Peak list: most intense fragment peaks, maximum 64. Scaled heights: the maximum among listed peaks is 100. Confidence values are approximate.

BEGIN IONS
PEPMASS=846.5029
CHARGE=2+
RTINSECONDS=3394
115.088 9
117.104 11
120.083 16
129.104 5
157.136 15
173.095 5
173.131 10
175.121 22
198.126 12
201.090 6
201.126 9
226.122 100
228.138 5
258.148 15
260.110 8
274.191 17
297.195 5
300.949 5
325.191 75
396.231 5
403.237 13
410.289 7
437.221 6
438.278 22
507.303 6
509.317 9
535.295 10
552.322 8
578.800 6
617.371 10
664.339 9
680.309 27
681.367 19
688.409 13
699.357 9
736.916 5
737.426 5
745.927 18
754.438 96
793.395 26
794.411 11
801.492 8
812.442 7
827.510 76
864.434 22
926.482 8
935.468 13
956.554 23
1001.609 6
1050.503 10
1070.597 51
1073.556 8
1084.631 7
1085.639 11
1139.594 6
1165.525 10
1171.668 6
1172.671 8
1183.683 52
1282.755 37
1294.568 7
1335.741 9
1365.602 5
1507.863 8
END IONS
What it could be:
1. AIPQVLNEPITIEVR [very high]
Elemental formula: C76H130N20O23 | Calculated monoisotopic mass: 1690.9618 Da | Intensity explained: 63% | Observed mass: 1690.991 Da | Order not fixed by the main ion series: A1-I2, P3-Q4, P9-I10, T11-I12
Marked peaks: y1 175.12 | y2 274.19 | y3 403.24 | y5 617.37 | y7 827.51 | y8 956.55 | y9 1070.60 | y10 1183.68 | y11 1282.76 | y13 1507.86 | y13++ 754.44 | b5 509.32 | y13-NH3++ 745.93 | a2 157.14 | int. PQ-CO 198.13 | int. PQ 226.12 | int. QV 228.14 | int. PQV 325.19 | int. IPQV 438.28 | int. PQVLN 552.32 | int. PQVLNE 681.37

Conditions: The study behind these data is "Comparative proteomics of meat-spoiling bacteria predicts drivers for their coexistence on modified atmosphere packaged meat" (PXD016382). Proteolysis was carried out with trypsin. These are HCD spectra acquired on Q Exactive HF-X.